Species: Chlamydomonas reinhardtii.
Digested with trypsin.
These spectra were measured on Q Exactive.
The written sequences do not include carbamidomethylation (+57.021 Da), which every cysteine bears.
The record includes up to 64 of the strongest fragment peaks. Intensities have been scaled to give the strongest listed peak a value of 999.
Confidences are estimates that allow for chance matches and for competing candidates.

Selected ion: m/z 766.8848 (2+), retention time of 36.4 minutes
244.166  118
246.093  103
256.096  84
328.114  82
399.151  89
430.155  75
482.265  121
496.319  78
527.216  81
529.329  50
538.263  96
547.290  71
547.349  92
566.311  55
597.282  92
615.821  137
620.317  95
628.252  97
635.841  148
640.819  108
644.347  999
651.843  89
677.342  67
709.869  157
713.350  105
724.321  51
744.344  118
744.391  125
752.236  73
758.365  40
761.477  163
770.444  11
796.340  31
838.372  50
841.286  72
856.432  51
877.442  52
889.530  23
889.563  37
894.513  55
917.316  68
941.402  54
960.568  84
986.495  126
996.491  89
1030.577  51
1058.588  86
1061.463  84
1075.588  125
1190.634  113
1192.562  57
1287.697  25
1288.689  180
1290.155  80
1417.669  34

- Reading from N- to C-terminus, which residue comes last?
  It is lysine (K).

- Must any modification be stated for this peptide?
  Modifications to report: none.

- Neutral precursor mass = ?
  The expression (m/z − 1.00728) × 2 evaluates to 1531.755 Da.

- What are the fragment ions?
  - 246.093: b_2
- 328.114: PDD internal
- 399.151: PDDA internal
- 527.216: PDDAQ internal
- 529.329: y_5-H2O
- 547.349: y_5
- 635.841: y_12-NH3²⁺
- 644.347: y_12²⁺
- 709.869: y_13²⁺
- 758.365: precursor-NH3²⁺
- 761.477: y_7
- 889.530: y_8
- 960.568: y_9
- 1058.588: y_10-NH3
- 1075.588: y_10
- 1190.634: y_11
- 1287.697: y_12

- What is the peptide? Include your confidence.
  NMPDDAQTLLSVTK (secure, 99%)

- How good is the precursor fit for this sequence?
  The expected m/z is 766.8849, making the error -0.1 ppm.

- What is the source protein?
  histidine kinase (CHLRE_07g329900v5, A0A2K3DJT8), residues 578 to 591.

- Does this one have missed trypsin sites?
  Zero missed sites.